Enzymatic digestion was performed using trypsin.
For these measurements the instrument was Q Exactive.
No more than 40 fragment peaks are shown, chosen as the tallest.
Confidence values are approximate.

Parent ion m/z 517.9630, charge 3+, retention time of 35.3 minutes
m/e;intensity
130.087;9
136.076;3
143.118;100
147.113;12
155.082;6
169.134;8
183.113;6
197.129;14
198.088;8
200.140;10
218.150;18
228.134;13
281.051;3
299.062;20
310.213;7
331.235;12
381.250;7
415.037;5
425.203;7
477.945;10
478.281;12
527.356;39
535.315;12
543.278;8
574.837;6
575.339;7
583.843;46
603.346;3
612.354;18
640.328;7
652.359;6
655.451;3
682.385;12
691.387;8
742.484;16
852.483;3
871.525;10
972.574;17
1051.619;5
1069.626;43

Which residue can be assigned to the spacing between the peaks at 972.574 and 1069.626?
The residue matching the gap of 97.052 is proline (P), residue mass 97.053.

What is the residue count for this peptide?
Number of residues: 15.

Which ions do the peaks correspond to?
130.087 = y1-NH3+, 143.118 = a1+, 147.113 = y1+, 155.082 = internal GP, 169.134 = internal PV-CO, 197.129 = internal PV, 200.140 = a2+, 218.150 = y2+, 228.134 = b2+, 310.213 = internal PVI, 331.235 = y3+, 381.250 = internal PVIA, 425.203 = internal PPTE, 478.281 = y9-NH3++, 527.356 = y5+, 535.315 = y10++, 543.278 = internal PTESK, 574.837 = y11-H2O++, 575.339 = y11-H2O++ M+1, 583.843 = y11++, 603.346 = y12-H2O++, 612.354 = y12++, 640.328 = internal PPTESK, 655.451 = y6+, 682.385 = y14-H2O++, 691.387 = y14++, 742.484 = y7+, 871.525 = y8+, 972.574 = y9+, 1051.619 = y10-H2O+, 1069.626 = y10+

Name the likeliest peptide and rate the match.
(+57.02)-IGTGPPTESKPVIAK
Reliability: very likely

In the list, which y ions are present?
y1, y2, y3, y5, y6, y7, y8, y9, y10, y11, y12 and y14.